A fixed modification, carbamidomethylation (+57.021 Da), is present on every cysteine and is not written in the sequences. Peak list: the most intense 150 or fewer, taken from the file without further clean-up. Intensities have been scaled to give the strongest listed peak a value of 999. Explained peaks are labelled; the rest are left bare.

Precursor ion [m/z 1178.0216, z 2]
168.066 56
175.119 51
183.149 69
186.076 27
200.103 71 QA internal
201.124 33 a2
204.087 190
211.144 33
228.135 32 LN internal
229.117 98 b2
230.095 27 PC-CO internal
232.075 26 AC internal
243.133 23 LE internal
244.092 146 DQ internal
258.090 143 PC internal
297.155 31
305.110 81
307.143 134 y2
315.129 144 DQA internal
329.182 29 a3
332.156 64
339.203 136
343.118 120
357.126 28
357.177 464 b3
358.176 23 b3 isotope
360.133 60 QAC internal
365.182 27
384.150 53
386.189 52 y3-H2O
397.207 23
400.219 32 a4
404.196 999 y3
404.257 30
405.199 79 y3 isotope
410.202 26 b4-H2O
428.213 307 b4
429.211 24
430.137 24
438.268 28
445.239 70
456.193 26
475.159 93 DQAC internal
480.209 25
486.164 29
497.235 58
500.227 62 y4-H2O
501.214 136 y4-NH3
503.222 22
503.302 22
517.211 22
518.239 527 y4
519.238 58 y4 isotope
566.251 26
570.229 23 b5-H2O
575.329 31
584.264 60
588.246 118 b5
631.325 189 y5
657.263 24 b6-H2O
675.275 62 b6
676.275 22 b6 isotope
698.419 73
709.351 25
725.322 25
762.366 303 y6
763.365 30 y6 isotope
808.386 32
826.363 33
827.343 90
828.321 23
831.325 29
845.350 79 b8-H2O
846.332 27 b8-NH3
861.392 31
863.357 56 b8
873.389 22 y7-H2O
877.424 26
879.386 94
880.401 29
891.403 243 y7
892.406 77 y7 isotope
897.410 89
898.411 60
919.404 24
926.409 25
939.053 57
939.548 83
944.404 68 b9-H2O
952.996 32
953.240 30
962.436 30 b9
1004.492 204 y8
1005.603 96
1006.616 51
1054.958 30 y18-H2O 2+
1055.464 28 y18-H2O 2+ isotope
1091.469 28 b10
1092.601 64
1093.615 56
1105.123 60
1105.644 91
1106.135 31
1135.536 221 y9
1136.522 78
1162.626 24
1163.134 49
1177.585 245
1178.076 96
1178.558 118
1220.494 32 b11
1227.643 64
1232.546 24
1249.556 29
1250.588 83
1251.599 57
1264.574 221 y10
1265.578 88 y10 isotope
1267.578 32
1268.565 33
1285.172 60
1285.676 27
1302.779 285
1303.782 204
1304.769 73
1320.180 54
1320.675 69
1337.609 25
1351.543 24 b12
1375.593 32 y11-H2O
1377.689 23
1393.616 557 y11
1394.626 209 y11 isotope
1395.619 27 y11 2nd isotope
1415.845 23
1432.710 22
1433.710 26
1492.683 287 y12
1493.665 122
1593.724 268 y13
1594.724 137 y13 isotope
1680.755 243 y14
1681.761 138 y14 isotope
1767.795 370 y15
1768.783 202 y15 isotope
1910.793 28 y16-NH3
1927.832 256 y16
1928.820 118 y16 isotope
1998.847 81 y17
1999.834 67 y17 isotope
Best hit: IDQACSSTVEEMLEMLNPCK
Conf.: 99%
Also possible: none
Modified residues: only the fixed ones
Molecular formula: C95H159N25O36S4
Calculated mass: 2354.0262 Da
Share of listed intensity explained: 66%
Backbone bonds with an ion: 17 of 19
From protein: Uncharacterized protein (PSYICH_LOCUS2983, A0A9P0CMK9)
Position in protein: 131-150
Protein's organism: Psylliodes chrysocephalus
Observed mass: 2354.029 Da
Residues whose order the peaks leave open: I1-D2, C19-K20

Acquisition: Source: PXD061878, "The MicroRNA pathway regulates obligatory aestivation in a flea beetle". Sample origin: Psylliodes chrysocephalus. Conditions of this sample: material: whole body, adult females (pool of 4). Enzyme: trypsin. MS instrument: Q Exactive | fragmentation: HCD.